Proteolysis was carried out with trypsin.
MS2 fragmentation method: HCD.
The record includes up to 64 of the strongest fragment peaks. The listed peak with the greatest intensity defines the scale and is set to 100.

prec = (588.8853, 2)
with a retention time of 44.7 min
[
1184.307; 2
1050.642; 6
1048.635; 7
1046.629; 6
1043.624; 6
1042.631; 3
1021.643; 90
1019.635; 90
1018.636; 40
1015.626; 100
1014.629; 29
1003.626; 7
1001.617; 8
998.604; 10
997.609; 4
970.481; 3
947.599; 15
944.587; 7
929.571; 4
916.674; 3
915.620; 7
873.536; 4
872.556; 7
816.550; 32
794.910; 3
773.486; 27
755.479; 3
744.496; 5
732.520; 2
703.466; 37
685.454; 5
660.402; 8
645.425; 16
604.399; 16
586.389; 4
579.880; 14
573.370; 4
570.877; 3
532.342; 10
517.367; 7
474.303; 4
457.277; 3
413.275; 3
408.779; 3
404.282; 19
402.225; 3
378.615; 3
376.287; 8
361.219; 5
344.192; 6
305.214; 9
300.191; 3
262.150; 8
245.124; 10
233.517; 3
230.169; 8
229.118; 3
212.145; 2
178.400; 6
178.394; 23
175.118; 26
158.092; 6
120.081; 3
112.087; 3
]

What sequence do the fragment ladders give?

The precursor's neutral mass is 1175.756 Da, given m/z 588.8853 and charge 2+.

With water plus a proton (19.018) as the starting point, the y ladder from the C-terminus reads:
y1 175.118: +156.100 = R
y2 262.150: +87.032 = S
y3 361.219: +99.069 = V
y4 474.303: +113.084 = L/I
y5 573.370: +99.067 = V
y6 660.402: +87.032 = S
y7 773.486: +113.084 = L/I
What remains between the final y ion and the whole peptide (MH+)? 403.28 = V with the terminal +304.21

We read the b series from the N-terminus, starting from a proton (1.007):
b1 404.282: +403.275 = V with the terminal +304.21
b2 517.367: +113.085 = L/I
b3 604.399: +87.032 = S
b4 703.466: +99.067 = V
b5 816.550: +113.084 = L/I
b6 915.620: +99.070 = V
Remaining mass between the last b ion and MH+ - H2O: 243.13 = possibly R + S

So the match is [+304.2071]-VLSVLVSR, and its mass works out to 1175.756 Da. Note that the steps do not separate L from I.

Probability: 99%
Annotation:
imm R-NH3	112.087
y1-NH3	158.092
y1	175.118
y2-NH3	245.124
y2	262.150
int(LSV)	300.191
whole tag	305.214
y3-NH3	344.192
y3	361.219
a1	376.287
b1	404.282
int(LSVL)	413.275
y4-NH3	457.277
y4	474.303
b2	517.367
y5	573.370
precursor-H2O²⁺	579.880
b3-H2O	586.389
b3	604.399
y6	660.402
b4-H2O	685.454
b4	703.466
y7-H2O	755.479
y7	773.486
b5	816.550
b6	915.620